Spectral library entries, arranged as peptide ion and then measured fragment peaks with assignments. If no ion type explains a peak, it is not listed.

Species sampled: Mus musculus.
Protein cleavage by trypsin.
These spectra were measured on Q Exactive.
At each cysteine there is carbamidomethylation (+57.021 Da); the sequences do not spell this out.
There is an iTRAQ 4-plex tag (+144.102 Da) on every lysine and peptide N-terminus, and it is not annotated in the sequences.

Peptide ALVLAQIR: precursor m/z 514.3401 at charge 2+
(145.108 999) "cleaved tag"
(175.119 723) "y_1"
(188.150 262) "a_1"
(216.146 449) "b_1"
(271.176 224) "y_2-NH3"
(284.197 213) "VLA internal"
(329.231 487) "b_2"
(400.304 492) "a_3"
(428.299 841) "b_3"
(487.299 354) "y_4"
(541.384 305) "b_4"
(600.383 778) "y_5"
(699.452 712) "y_6"
(812.536 900) "y_7"
Posterior probability: 0.99

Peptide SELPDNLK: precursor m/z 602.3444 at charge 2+
(145.108 472) "cleaved tag"
(232.141 179) "b_1"
(291.214 999) "y_1"
(327.129 177) "PDN internal"
(333.189 142) "a_2"
(361.184 693) "b_2"
(404.298 231) "y_2"
(446.274 202) "a_3"
(474.268 449) "b_3"
(518.341 424) "y_3"
(730.422 807) "y_5"
Posterior probability: 0.99

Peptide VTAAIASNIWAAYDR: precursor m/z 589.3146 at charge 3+
(136.076 139) "immonium Y"
(145.108 106) "cleaved tag"
(159.092 476) "immonium W"
(175.119 369) "y_1"
(202.082 65) "SN internal"
(244.178 51) "b_1"
(258.124 50) "WA internal"
(273.119 89) "y_2-NH3"
(345.225 53) "b_2"
(416.262 225) "b_3"
(436.182 72) "y_3-NH3"
(453.209 93) "y_3"
(459.306 50) "a_4"
(487.300 999) "b_4"
(524.246 253) "y_4"
(595.283 550) "y_5"
(600.384 461) "b_5"
(671.421 240) "b_6"
(740.443 165) "b_7-H2O"
(758.453 65) "b_7"
(781.363 606) "y_6"
(854.485 73) "b_8-H2O"
(872.498 65) "b_8"
(894.446 59) "y_7"
Posterior probability: 0.99

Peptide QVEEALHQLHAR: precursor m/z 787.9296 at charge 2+
(110.071 452) "immonium H"
(145.109 892) "cleaved tag"
(175.119 595) "y_1"
(209.103 132) "HA internal"
(245.173 262) "a_1"
(246.157 221) "y_2"
(251.150 156) "LH internal"
(266.125 217) "HQ internal"
(273.168 999) "b_1"
(366.188 181) "y_3-NH3"
(372.237 253) "b_2"
(379.208 120) "LHQ internal"
(383.216 169) "y_3"
(450.245 123) "ALHQ internal"
(473.285 103) "a_3"
(496.300 125) "y_4"
(501.279 298) "b_3"
(624.355 215) "y_5"
(630.322 245) "b_4"
(701.358 419) "b_5"
(761.414 316) "y_6"
(814.442 240) "b_6"
(874.502 138) "y_7"
(945.539 388) "y_8"
(1074.580 403) "y_9"
(1203.619 301) "y_10"
(1302.688 348) "y_11"
Posterior probability: 0.99